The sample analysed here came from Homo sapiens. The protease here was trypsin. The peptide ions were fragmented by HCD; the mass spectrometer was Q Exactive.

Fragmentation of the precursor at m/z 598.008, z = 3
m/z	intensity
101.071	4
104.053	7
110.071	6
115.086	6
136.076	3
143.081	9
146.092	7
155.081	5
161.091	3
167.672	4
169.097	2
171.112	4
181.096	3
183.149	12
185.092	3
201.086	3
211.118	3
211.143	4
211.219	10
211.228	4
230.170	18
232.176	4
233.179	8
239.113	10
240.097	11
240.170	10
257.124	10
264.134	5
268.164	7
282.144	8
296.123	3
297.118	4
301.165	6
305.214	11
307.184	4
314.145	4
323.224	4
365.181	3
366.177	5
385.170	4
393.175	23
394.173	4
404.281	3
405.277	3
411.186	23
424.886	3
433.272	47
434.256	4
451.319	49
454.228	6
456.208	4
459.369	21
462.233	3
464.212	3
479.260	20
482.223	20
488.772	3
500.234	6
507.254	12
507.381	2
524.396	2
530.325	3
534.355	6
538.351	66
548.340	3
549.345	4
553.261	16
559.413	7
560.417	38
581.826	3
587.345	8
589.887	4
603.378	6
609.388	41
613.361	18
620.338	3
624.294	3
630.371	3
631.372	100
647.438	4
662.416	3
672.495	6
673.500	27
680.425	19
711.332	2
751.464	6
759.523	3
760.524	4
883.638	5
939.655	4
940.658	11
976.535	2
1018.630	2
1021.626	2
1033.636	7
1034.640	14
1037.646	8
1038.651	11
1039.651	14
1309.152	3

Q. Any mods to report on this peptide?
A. Yes, the peptide has a TMTpro tag on the N-terminus and a TMTpro tag on K12.

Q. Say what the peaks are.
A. immonium Q at 101.07, internal-PPS-H2O at 264.13, internal-PPS at 282.14, intact tag at 305.21, internal-PSEA at 385.17, a1 at 405.28, internal-PPSE at 411.19, b1 at 433.27, y1 at 451.32, internal-PSEAA at 456.21, internal-PPSEA at 482.22, b2 at 530.33, y2 at 538.35, internal-PPSEAA at 553.26, a3 at 603.38, y3 at 609.39, b3-H2O at 613.36, b3 at 631.37, y4-H2O at 662.42, y4 at 680.43, y5 at 751.46

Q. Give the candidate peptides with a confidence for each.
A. {"[TMTpro]-QPTPPSEAAASK[TMTpro]": 0.99}

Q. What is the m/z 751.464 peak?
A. m/z 751.464 is y5: the last 5 residues (AAASK), charge 1+.

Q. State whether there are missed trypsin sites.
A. There are none.